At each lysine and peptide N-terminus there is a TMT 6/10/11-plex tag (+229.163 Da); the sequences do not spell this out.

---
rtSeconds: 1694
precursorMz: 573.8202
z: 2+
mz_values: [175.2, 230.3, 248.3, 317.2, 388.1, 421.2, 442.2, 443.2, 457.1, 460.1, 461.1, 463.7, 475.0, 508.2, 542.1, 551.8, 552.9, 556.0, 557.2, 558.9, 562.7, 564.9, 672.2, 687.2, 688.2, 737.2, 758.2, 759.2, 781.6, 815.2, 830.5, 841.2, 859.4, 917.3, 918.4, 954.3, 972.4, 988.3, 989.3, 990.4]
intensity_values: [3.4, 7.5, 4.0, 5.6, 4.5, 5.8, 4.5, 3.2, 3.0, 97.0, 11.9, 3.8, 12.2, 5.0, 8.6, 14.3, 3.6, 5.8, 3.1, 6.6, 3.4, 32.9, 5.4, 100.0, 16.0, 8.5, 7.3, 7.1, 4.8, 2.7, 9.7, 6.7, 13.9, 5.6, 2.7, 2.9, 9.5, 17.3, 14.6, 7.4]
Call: SASPDATIR 99%
Precursor error: +1.3 ppm
Share of listed intensity explained: 68%
Backbone bonds with an ion: 7 of 8
Protein: Pre-mRNA-processing factor 19 (PRPF19, Q9UMS4)
Residues: 281-289
Protein's organism: Homo sapiens
Neutral mass: 1145.626 Da
Cleavage: one end was not made by the enzyme
Stretches of unproven order: P4-D5
Identified fragments: y4 (460.1), y6 (672.2), b1 (317.2), b2 (388.1), b3 (475.0), b5 (687.2), b6 (758.2), b7 (859.4), b8 (972.4), y4-H2O (442.2), b3-H2O (457.1), b7-H2O (841.2), b8-H2O (954.3), precursor-H2O++ (564.9), y4 M+1 (461.1), b5 M+1 (688.2)

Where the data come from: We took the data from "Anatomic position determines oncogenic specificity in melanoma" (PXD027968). The sample material stems from Homo sapiens. Sample details: strain: WM3918; material: melanoma cells; genotype: CRKL overexpression; extract: anti-V5 immunoprecipitation; multiplexed groups: V5-tagged CRKL bait (6 replicates) and untagged CRKL control (5 replicates). Proteolysis: trypsin. Mass spectrometer: Orbitrap Fusion Lumos. Fragmentation method: CID. Expect fragment mass errors of up to 0.5 m/z.